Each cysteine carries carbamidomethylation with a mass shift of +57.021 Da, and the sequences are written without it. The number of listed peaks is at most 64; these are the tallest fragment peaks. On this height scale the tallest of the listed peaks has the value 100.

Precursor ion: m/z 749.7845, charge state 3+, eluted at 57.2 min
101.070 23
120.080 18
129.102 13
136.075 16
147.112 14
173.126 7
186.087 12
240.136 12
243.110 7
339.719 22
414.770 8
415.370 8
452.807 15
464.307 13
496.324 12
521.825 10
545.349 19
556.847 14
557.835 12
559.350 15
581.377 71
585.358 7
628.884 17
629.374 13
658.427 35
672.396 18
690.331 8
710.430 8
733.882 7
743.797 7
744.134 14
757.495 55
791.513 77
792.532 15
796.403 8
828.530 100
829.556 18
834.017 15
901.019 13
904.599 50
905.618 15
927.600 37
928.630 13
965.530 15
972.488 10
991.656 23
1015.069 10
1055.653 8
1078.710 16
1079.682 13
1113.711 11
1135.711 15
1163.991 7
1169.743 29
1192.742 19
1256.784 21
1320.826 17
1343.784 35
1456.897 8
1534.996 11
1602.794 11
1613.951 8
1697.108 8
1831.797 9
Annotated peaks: 101.070 = Q immonium, 129.102 = y1-18, 147.112 = y1, 186.087 = internal-GQ, 243.110 = internal-GGQ, 339.719 = b6^2, 414.770 = y7^2, 452.807 = b8^2, 464.307 = y8^2, 496.324 = b9^2, 545.349 = y4, 556.847 = y10^2, 559.350 = b11-18^2, 581.377 = b5, 585.358 = y11^2, 658.427 = y5, 672.396 = y13^2, 710.430 = b14^2, 743.797 = parent-18^3, 744.134 = parent-18^3 iso1, 757.495 = y6, 791.513 = b7, 828.530 = y7, 904.599 = b8, 927.600 = y8, 1055.653 = y9, 1343.784 = y13
Suggested sequence: [Acetyl]-LRVAVPLLSSGGQVAVLELRK - 90%
Modified residues: acetylation on the N-terminus | Molecular formula: C101H179N29O28 | Monoisotopic mass: 2246.3474 Da | Matched intensity: 59% | From protein: Coronin-7 (CORO7, P57737) | Protein's organism: Homo sapiens | Residues whose order the peaks leave open: L1-V5, E18-R20

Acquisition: The sample derives from Homo sapiens. Proteins were subjected to digestion with trypsin. Note that fragmentation was by HCD.